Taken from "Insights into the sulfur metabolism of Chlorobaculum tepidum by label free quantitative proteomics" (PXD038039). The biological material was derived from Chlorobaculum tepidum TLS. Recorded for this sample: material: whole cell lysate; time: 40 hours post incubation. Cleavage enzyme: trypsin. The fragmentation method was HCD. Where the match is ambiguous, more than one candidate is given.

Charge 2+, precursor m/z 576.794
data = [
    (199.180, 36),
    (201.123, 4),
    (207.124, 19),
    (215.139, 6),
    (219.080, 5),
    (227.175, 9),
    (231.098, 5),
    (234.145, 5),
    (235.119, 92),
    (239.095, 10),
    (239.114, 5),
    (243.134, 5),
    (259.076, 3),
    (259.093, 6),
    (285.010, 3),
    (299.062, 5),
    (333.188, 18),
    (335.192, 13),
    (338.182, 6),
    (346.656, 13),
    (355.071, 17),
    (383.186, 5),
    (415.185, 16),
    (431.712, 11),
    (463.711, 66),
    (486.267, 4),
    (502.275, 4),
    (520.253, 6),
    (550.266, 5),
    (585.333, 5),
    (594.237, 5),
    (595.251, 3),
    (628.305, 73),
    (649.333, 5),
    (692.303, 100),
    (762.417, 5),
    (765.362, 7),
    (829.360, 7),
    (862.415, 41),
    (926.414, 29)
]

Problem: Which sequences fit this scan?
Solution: {"LIPHPM(ox)DTGR": 0.99}

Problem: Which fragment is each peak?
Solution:
  333.188 y(3)
  595.251 y(5)
  692.303 y(6)
  346.656 y(6)++
  829.360 y(7)
  415.185 y(7)++
  926.414 y(8)
  463.711 y(8)++
  520.253 y(9)++
  227.175 b(2)
  628.305 y(6)-CH4SO
  765.362 y(7)-CH4SO
  383.186 y(7)-CH4SO++
  862.415 y(8)-CH4SO
  431.712 y(8)-CH4SO++
  199.180 a(2)
  207.124 int(PH-CO)
  235.119 int(PH)
  594.237 int(PHPM(ox)D)

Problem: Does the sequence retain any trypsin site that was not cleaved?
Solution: Zero missed sites.

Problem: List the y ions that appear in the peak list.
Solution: y3, y5, y6, y7, y8 and y9.

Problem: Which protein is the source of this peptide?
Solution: Sulfur oxidation protein SoxZ (soxZ, Q8KDM8), residues 17 to 26.